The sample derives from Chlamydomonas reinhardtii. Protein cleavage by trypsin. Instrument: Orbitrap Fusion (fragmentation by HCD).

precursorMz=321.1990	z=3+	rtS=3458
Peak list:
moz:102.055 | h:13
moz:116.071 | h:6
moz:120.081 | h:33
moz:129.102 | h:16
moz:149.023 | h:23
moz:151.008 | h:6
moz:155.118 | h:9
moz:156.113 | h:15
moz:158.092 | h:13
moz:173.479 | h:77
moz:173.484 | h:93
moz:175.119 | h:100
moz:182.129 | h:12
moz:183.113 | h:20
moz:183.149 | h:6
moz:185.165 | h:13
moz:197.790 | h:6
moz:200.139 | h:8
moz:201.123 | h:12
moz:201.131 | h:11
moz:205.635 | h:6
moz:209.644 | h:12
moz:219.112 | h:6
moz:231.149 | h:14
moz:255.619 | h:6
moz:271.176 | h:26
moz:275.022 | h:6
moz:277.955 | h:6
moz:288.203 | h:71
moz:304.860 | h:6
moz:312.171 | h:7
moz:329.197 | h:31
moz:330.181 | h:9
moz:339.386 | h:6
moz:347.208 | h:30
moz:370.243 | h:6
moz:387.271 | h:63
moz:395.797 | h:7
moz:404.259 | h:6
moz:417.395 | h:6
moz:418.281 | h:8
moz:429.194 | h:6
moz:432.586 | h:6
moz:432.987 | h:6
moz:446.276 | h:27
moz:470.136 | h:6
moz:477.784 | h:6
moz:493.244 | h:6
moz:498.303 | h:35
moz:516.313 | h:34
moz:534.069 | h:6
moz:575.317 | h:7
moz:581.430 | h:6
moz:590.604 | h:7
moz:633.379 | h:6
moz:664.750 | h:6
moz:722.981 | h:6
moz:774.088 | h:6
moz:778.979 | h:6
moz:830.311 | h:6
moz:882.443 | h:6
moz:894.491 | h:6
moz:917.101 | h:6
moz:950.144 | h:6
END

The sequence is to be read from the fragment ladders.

With m/z 321.1990 and charge 3+, the precursor has a neutral mass of 960.575 Da.

Stepping through the y ions from the C-terminus, beginning from water plus a proton (19.018):
y1 175.119: +156.101 = R
y2 288.203: +113.084 = L/I
y3 387.271: +99.068 = V
y4 516.313: +129.042 = E
From: last y ion; to: whole peptide (MH+); difference: 445.27 = a gap of unknown composition

b series from the N-terminal end, starting value H+ (1.007):
b2 200.139: +199.132 = tentatively A + K, order unknown
b3 347.208: +147.069 = F
b4 446.276: +99.068 = V
b5 575.317: +129.041 = E
Last b ion to MH+ minus water: 368.25 = a gap of unknown composition

From these steps alone: <199.132>FVEVLR. Leu and Ile weigh the same, so both are written L.

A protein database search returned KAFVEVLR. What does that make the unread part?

- KA: calculated 199.132, observed 199.132
Total: 960.576 Da calculated, 960.575 Da from the precursor.

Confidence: confident
Labelled peaks: 102.06 [imm. E] | 120.08 [imm. F] | 158.09 [y1-NH3] | 175.12 [y1] | 182.13 [b2-H2O] | 183.11 [b2-NH3] | 200.14 [b2] | 219.11 [internal AF] | 271.18 [y2-NH3] | 288.20 [y2] | 329.20 [b3-H2O] | 330.18 [b3-NH3] | 347.21 [b3] | 370.24 [y3-NH3] | 387.27 [y3] | 418.28 [a4] | 446.28 [b4] | 498.30 [y4-H2O] | 516.31 [y4] | 575.32 [b5]